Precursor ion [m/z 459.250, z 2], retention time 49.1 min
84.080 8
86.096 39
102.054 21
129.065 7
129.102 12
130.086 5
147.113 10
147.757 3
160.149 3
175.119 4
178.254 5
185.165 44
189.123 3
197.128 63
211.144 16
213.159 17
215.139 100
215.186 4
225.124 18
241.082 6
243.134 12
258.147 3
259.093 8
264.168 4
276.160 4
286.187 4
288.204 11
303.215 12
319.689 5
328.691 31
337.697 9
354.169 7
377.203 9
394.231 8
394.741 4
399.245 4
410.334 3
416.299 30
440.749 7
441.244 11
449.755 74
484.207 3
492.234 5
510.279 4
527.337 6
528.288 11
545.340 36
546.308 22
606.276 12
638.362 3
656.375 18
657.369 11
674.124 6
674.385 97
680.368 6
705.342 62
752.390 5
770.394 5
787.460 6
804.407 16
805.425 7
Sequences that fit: {"IVVNDTEK": "secure, 99%"}
Modified residues: none
Chemical formula: C39H68N10O15
Calculated mass: 916.4866 Da
Explained intensity: 27%
Bonds covered: 7 of 7
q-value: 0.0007
Measured neutral mass: 916.485 Da
Fragment annotation: 84.080: imm K-NH3; 86.096: imm L/I; 102.054: imm E; 129.102: y1-H2O; 130.086: y1-NH3; 147.113: y1; 185.165: a2; 213.159: b2; 258.147: y2-H2O; 276.160: y2; 377.203: y3; 492.234: y4; 606.276: y5; 705.342: y6; 804.407: y7

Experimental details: Protease for the digest: trypsin. The spectra were recorded with HCD fragmentation.